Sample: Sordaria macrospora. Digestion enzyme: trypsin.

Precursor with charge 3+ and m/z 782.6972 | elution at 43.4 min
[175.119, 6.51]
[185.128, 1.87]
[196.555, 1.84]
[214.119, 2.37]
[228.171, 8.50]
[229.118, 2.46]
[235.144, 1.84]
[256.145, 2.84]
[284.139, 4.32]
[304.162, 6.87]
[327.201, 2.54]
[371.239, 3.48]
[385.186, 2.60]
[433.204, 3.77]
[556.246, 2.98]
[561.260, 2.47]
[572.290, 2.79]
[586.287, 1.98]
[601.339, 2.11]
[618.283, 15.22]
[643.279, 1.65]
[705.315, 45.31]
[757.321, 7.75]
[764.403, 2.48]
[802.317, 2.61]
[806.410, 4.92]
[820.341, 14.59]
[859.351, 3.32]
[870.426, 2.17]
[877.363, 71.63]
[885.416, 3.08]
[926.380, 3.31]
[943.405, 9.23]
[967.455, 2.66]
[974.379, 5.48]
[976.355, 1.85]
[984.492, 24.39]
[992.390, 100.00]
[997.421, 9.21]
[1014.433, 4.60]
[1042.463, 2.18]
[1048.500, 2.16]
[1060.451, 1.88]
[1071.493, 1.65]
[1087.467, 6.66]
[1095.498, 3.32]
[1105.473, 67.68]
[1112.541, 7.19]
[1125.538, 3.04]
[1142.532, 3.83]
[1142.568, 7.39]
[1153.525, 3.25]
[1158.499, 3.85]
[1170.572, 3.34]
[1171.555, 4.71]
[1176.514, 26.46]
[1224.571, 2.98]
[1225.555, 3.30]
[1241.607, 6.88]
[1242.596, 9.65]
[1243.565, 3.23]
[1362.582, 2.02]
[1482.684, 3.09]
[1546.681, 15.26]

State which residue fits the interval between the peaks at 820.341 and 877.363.
That is a gap of 57.022, so it matches glycine (G) (residue mass 57.021).

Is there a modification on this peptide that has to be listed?
None.

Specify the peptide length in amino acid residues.
Residues: 21.

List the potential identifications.
1) VKPWTGNSNWALDGDSGQEER, 0.99

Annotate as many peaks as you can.
992.390 (y9); 877.363 (y8); 1105.473 (y10); 705.315 (y6); 1176.514 (y11); 984.492 (b9); 618.283 (y5); 820.341 (y7); 228.171 (b2); 1142.568 (a10); 1241.607 (b11); 304.162 (y2); 1087.467 (y10-H2O); 175.119 (y1); 974.379 (y9-H2O); 284.139 (PW internal); 1158.499 (y11-H2O); 433.204 (y3); 1170.572 (b10); 859.351 (y8-H2O); 1224.571 (b11-NH3); 256.145 (PW-CO internal); 967.455 (b9-NH3); 385.186 (PWT internal); 561.260 (y4); 229.118 (LD internal); 1362.582 (y12); 185.128 (AL internal); 643.279 (PWTGNS internal)

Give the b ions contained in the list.
b2, b9, b10 and b11.